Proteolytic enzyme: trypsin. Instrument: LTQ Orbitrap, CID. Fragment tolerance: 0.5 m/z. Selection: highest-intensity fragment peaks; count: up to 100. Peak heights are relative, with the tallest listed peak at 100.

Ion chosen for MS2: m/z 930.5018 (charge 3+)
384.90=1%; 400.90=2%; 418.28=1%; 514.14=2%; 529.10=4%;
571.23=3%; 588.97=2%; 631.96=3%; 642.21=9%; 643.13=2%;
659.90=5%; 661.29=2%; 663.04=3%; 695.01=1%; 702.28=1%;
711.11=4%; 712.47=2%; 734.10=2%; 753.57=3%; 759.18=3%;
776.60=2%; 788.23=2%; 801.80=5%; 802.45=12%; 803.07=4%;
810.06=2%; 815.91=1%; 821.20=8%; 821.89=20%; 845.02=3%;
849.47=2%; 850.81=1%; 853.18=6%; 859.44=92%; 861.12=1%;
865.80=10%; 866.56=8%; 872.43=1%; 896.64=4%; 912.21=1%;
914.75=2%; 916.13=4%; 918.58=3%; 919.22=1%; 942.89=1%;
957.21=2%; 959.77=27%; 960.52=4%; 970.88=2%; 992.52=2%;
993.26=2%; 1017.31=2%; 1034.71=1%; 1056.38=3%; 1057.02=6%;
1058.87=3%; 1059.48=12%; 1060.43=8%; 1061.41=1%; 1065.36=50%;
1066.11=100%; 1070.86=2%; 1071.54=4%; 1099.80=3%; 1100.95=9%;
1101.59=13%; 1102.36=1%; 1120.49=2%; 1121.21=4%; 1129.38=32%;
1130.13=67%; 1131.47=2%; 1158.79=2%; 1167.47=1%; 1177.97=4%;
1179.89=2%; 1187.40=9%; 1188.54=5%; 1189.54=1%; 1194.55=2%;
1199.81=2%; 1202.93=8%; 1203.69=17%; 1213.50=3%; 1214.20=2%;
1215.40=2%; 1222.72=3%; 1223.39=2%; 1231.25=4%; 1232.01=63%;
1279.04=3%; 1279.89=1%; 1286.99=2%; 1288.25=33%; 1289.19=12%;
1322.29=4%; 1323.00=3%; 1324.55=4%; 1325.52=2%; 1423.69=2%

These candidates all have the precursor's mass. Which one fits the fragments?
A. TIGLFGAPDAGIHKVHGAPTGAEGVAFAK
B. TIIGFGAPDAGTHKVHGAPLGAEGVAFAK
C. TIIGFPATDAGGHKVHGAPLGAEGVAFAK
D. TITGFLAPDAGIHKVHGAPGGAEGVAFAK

The answer is B. b and y ions matched to peaks: 19 for A, 33 for B, 27 for C and 13 for D.

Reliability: confident
Peak labels: y11 1059.48, y13 1187.40, y14 1324.55, y17++ 845.02, y20++ 959.77, y22++ 1065.36, y23++ 1100.95, y24++ 1129.38, y25++ 1202.93, y26++ 1232.01, y27++ 1288.25, y27+++ 859.44, b16++ 801.80, b18++ 865.80, b7-H2O 642.21, b7-H2O isotope 643.13, y11 isotope 1060.43, y13 isotope 1188.54, y14 isotope 1325.52